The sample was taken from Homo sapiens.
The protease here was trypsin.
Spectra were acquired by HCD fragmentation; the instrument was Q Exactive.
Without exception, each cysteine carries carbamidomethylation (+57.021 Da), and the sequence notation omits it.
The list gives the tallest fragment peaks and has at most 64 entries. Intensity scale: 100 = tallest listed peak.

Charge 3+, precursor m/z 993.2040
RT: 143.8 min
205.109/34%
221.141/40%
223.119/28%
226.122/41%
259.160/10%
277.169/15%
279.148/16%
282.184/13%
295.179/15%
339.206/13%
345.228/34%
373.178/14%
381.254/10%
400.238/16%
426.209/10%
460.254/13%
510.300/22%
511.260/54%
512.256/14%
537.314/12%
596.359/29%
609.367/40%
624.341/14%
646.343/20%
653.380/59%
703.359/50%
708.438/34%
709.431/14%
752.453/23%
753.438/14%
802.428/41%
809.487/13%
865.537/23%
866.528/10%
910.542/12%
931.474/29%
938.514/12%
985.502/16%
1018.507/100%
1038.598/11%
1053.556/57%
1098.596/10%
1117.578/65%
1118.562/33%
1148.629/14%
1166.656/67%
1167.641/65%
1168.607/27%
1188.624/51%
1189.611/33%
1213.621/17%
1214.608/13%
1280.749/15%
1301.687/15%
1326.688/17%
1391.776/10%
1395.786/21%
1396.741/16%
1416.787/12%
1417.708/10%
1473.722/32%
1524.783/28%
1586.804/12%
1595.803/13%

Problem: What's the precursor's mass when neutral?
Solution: The m/z less the proton mass (1.00728), all multiplied by 3, is 2976.590 Da.

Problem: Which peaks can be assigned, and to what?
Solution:
internal PQ	226.122
b3	282.184
internal LPQ	339.206
y3	345.228
internal SEVG	373.178
b4	381.254
y4	460.254
b5	510.300
internal PQLGD	511.260
b6	609.367
internal PQLGDL	624.341
y5	646.343
y6	703.359
b7	708.438
y7	802.428
b8	809.487
y8	931.474
y9	1018.507
b10	1053.556
y10	1117.578
b11-18	1148.629
b11	1166.656
y11	1188.624
y12	1301.687

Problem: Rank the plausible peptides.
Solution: PLAVEVVTEDLPQLGDLAVSEVGWDGLR (99%)

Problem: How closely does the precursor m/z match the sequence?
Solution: From the calculated m/z, 993.1887, an error of +15.4 ppm follows.

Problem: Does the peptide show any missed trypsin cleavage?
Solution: None were missed.

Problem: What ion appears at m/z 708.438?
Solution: At m/z 708.438: b7, corresponding to the first 7 residues (PLAVEVV), charge 1+.